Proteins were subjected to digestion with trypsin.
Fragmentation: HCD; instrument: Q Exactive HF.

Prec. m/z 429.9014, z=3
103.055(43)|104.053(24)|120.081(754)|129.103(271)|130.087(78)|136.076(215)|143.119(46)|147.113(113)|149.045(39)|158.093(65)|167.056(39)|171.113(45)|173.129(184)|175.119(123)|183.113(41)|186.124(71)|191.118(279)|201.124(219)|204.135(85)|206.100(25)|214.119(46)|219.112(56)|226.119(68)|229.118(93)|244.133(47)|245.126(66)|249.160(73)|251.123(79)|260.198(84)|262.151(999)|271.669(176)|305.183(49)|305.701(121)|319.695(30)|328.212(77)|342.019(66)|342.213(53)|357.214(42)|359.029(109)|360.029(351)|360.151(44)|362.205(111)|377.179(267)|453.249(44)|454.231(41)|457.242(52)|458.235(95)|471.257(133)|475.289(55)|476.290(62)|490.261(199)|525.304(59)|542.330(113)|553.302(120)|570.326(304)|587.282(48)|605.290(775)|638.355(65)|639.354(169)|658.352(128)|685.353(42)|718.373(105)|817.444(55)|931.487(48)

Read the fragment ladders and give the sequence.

A neutral mass of 1286.682 Da follows from the precursor at m/z 429.9014 with charge 3+.

y ladder from the C-terminus, baseline water + proton = 19.018:
y1 175.119: +156.101 = R
y2 262.151: +87.032 = S
y3 377.179: +115.028 = D
y4 490.261: +113.082 = L/I
y5 605.290: +115.029 = D
y6 718.373: +113.083 = L/I
y7 817.444: +99.071 = V
y8 931.487: +114.043 = N
How far from the last y ion to MH+? 356.20 = a stretch of undetermined residues

We read the b series from the N-terminus, starting from a proton (1.007):
b2 229.118: +228.111 = perhaps D + L/I, or E + V, or M + P (order unknown)
b3 357.214: +128.096 = K
b4 471.257: +114.043 = N
b5 570.326: +99.069 = V

These steps get as far as [228.111]KNVLDLDSR, leaving the gaps open. Any L could be I.

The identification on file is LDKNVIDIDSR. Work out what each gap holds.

Gap 228.111 -> LD (228.111)
The whole peptide comes to 1286.683 Da, against 1286.682 measured.

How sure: 99%
Fragment matches: 158.093 [y(1)-NH3] | 175.119 [y(1)] | 186.124 [int. NV-CO] | 201.124 [a(2)] | 214.119 [int. NV] | 229.118 [b(2)] | 245.126 [y(2)-NH3] | 262.151 [y(2)] | 342.213 [int. KNV] | 357.214 [b(3)] | 360.151 [y(3)-NH3] | 377.179 [y(3)] | 453.249 [b(4)-H2O] | 454.231 [b(4)-NH3] | 457.242 [y(8)-H2O++] | 471.257 [b(4)] | 490.261 [y(4)] | 542.330 [a(5)] | 553.302 [b(5)-NH3] | 570.326 [b(5)] | 587.282 [y(5)-H2O] | 605.290 [y(5)] | 718.373 [y(6)] | 817.444 [y(7)] | 931.487 [y(8)]